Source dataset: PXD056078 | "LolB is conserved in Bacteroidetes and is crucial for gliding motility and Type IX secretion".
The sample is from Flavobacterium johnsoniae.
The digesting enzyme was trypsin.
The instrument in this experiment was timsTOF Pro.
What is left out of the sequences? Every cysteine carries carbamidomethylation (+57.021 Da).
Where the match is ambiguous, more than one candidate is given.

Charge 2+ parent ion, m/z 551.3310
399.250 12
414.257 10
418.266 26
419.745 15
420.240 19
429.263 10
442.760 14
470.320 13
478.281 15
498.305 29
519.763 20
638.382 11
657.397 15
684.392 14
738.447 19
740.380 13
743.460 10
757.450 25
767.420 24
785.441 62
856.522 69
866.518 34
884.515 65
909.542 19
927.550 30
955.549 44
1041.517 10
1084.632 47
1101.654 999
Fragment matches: y4 (418.266), b3 (399.250), b4 (498.305), b5 (684.392), b6 (785.441), b7 (884.515), b7++ (442.760), b8 (955.549), b8++ (478.281), y8-H2O (927.550), b6-H2O (767.420), a4 (470.320), a6 (757.450), a7 (856.522), p (1101.654)
Plausible peptides: {"RKNVWTVAK": "firm"}
Elemental formula: C50H84N16O12
Theoretical neutral mass: 1100.6455 Da
Precursor mass error: +1.8 ppm
Backbone bonds with an ion: 6 of 8
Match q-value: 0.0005
Order not shown by the fragments: R1-N3